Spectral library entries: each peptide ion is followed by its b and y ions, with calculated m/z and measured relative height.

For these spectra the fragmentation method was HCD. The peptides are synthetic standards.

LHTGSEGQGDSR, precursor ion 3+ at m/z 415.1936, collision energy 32
175.119 23 y1
251.150 33 b2
262.151 100 y2
313.151 3 b6(2+)
352.198 9 b3
377.178 4 y3
434.199 48 y4
434.201 48 b9(2+)
496.251 14 b5
562.258 5 y5
619.279 9 y6
625.294 9 b6
682.315 3 b7

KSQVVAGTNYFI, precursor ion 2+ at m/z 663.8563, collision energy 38
132.102 32 y1
216.134 8 b2
279.170 100 y2
307.187 4 b6(2+)
335.698 2 b7(2+)
344.193 15 b3
443.261 44 b4
524.775 12 b10(2+)
542.330 68 b5
613.367 45 b6
670.388 23 b7
771.436 24 b8
885.479 90 b9
1048.542 20 b10

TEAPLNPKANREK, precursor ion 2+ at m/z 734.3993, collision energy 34
147.113 1 y1
231.098 36 b2
302.135 16 b3
373.219 1 y6(2+)
399.187 7 b4
421.746 5 y7(2+)
432.257 2 y3
478.767 14 y8(2+)
512.271 4 b5
535.309 4 y9(2+)
546.299 6 y4
583.836 100 y10(2+)
596.825 2 b11(2+)
617.337 12 y5
619.354 59 y11(2+)
626.314 5 b6
661.347 3 b12(2+)
683.875 4 y12(2+)
745.432 5 y6
842.484 72 y7
922.499 1 b9
956.527 24 y8
1069.611 9 y9
1166.664 27 y10
1237.701 8 y11

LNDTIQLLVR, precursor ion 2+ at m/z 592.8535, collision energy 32
175.119 22 y1
228.134 35 b2
274.187 18 y2
314.711 1 y5(2+)
343.161 17 b3
371.253 1 y6(2+)
387.271 23 y3
421.777 1 y7(2+)
444.209 13 b4
500.355 35 y4
536.311 1 y9(2+)
557.293 2 b5
628.414 100 y5
685.352 2 b6
741.498 60 y6
798.436 1 b7
842.546 47 y7
911.520 1 b8
957.573 84 y8
1010.588 1 b9
1071.616 31 y9

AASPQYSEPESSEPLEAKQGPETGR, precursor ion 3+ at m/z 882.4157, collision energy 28
143.081 9 b2
175.119 1 y1
230.114 10 b3
232.140 2 y2
327.166 1 b4
333.188 4 y3
372.685 1 y7(2+)
436.733 2 y8(2+)
455.225 10 b5
472.251 6 y9(2+)
536.773 2 y10(2+)
559.283 4 y5
616.305 12 y6
618.288 13 b6
641.841 19 y12(2+)
705.320 4 b7
706.362 2 y13(2+)
744.363 11 y7
749.878 3 y14(2+)
793.394 9 y15(2+)
834.363 7 b8
857.916 3 y16(2+)
872.458 4 y8
906.442 100 y17(2+)
943.496 6 y9
970.963 17 y18(2+)
1014.479 52 y19(2+)
1015.471 24 b19(2+)
1072.538 2 y10
1096.011 37 y20(2+)
1160.040 7 y21(2+)
1185.622 1 y11
1208.567 15 y22(2+)
1252.083 2 y23(2+)
1282.675 9 y12
1363.565 1 b13
1411.718 1 y13
1585.782 1 y15
1811.877 1 y17

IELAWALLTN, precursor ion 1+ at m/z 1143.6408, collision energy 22
133.061 1 y1
234.108 4 y2
347.193 2 y3
356.218 4 b3
427.255 11 b4
460.277 4 y4
531.314 7 y5
613.334 18 b5
684.372 78 b6
717.393 11 y6
788.430 2 y7
797.456 100 b7
901.514 2 y8
910.540 54 b8
1011.587 24 b9

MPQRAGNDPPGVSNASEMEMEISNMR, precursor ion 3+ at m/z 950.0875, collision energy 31
175.119 11 y1
306.159 3 y2
420.202 7 y3
435.698 4 b8(2+)
484.224 3 b9(2+)
507.234 21 y4
513.260 5 b4
561.261 9 b11(2+)
584.297 4 b5
610.796 5 b12(2+)
620.318 18 y5
654.312 3 b13(2+)
746.852 4 b15(2+)
749.361 20 y6
755.362 7 b7
870.389 100 b8
880.402 22 y7
941.411 5 y17(2+)
967.441 7 b9
989.937 11 y18(2+)
1009.444 18 y8
1121.516 5 b11
1140.485 17 y9
1220.584 5 b12
1269.527 10 y10
1356.559 19 y11
1427.596 6 y12
1541.639 4 y13
1628.671 6 y14

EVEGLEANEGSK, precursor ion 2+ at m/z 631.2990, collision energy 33
147.113 12 y1
229.118 35 b2
234.145 9 y2
291.166 27 y3
358.161 5 b3
415.182 4 b4
420.209 17 y4
424.211 4 y8(2+)
534.252 33 y5
605.289 80 y6
734.332 100 y7
847.416 24 y8
904.437 76 y9
1028.453 2 b10
1033.480 66 y10

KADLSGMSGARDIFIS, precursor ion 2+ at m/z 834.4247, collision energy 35
106.050 2 y1
200.139 26 b2
219.134 9 y2
315.166 67 b3
428.250 17 b4
515.282 10 b5
537.772 4 b11(2+)
572.304 7 b6
595.285 79 b12(2+)
651.827 39 b13(2+)
703.344 12 b7
725.361 48 b14(2+)
750.414 8 y6
781.903 16 b15(2+)
790.376 5 b8
821.452 8 y7
847.398 6 b9
878.473 28 y8
918.435 5 b10
965.505 51 y9
1096.546 21 y10
1153.567 87 y11
1189.563 11 b12
1240.599 100 y12
1302.647 6 b13
1353.683 36 y13
1449.715 5 b14
1468.710 21 y14
1539.747 12 y15